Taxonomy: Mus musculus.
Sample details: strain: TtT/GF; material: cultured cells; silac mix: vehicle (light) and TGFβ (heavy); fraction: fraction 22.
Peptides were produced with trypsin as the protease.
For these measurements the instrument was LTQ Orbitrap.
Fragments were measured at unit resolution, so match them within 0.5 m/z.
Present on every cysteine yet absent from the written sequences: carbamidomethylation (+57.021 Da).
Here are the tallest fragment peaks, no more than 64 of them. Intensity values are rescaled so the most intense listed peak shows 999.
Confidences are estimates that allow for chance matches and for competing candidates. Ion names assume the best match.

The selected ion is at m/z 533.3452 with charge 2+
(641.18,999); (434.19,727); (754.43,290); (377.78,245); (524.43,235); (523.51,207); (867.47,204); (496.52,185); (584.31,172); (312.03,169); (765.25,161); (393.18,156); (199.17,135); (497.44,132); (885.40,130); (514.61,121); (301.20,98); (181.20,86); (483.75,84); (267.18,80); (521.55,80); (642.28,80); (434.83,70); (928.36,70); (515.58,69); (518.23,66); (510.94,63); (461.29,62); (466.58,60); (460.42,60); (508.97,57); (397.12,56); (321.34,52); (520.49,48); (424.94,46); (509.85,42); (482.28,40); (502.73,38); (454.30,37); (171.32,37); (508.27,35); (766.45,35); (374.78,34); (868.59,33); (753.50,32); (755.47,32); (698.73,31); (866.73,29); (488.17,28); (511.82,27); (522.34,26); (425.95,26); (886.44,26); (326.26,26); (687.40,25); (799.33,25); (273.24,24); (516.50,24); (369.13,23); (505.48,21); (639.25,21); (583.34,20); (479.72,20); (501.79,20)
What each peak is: y1 at 181.20, y3 at 393.18, y5 at 584.31, y6 at 641.18, y7 at 754.43, y7^2 at 377.78, y8 at 867.47, y8^2 at 434.19, y9^2 at 483.75, b2 at 199.17, b3 at 312.03, b5 at 482.28, b9 at 885.40, b8-17 at 753.50, parent-18^2 at 524.43, y6+i at 642.28, y7+i at 755.47, b9+i at 886.44
Shortlist:
#1 VVLIGGK[+6.0201]PDR[+6.0201] (prob. 99%)
PTMs: a heavy SILAC label on K7 and a heavy SILAC label on R10; Formula: C35[13C]12H84N14O13; Theoretical neutral mass: 1064.6745 Da; Precursor mass error: +1.3 ppm; Matched intensity: 60%; Bonds covered: 7 of 9; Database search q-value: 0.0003; Protein match: Heterogeneous nuclear ribonucleoprotein K (Hnrnpk, P61979); Protein positions: 192-201; Organism: Mus musculus; Neutral mass: 1064.676 Da